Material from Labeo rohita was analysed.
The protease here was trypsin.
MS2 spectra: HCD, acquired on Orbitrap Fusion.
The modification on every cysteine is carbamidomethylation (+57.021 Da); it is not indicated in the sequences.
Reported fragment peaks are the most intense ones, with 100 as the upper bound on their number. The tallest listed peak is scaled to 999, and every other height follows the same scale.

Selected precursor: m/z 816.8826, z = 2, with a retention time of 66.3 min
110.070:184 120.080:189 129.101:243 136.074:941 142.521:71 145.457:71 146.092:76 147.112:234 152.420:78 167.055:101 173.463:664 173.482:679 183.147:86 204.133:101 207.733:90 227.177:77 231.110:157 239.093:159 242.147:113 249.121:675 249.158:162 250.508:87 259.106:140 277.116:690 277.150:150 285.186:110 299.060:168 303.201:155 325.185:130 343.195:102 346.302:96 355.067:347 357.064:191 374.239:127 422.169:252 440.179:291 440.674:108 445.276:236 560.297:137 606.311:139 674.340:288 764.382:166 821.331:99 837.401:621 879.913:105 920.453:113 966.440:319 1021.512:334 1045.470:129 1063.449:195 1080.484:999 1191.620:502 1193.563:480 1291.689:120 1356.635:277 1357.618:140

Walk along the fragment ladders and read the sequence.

The precursor sits at m/z 816.8826 with charge 2+, so the neutral mass is 1631.751 Da.

We read the y series from the C-terminus, starting from water plus a proton (19.018):
y1 147.112: +128.094 = K
y ion 303.201: +156.089 = a gap (could be R, or G + V, in either order)
y ion 374.239: +71.038 = A
y ion 445.276: +71.037 = A
y ion 560.297: +115.021 = D
y ion 674.340: +114.043 = N
y ion 837.401: +163.061 = Y
y ion 966.440: +129.039 = E
y ion 1080.484: +114.044 = N
y ion 1193.563: +113.079 = L/I
y ion 1356.635: +163.072 = Y
From the last y ion up to MH+: 276.12 = a gap (could be E + F, in either order)

Reading the b ions from the N-terminus, with a proton (1.007) as the start:
b2 277.116: +276.109 = a gap (could be E + F, in either order)
b3 440.179: +163.063 = Y

Putting the steps together: <276.109>YLNEYNDAA<156.089>K. This is not a full sequence. Leu and Ile weigh the same, so both are written L.

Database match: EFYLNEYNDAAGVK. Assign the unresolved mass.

276.109 = EF (calculated 276.111)
156.089 = GV (calculated 156.090)
Its calculated mass is 1631.747 Da, and the precursor gives 1631.751.

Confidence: very strong, 99%
Interpreted peaks: 1080.484 is y(10), 136.074 is immonium Y, 277.116 is b(2), 249.121 is a(2), 837.401 is y(8), 1193.563 is y(11), 966.440 is y(9), 440.179 is b(3), 674.340 is y(7), 1356.635 is y(12), 422.169 is b(3)-18, 129.101 is y(1)-18, 445.276 is y(5), 147.112 is y(1), 1063.449 is y(10)-17, 120.080 is immonium F, 249.158 is internal YL-28, 303.201 is y(3), 277.150 is internal YL, 259.106 is b(2)-18, 560.297 is y(6), 374.239 is y(4)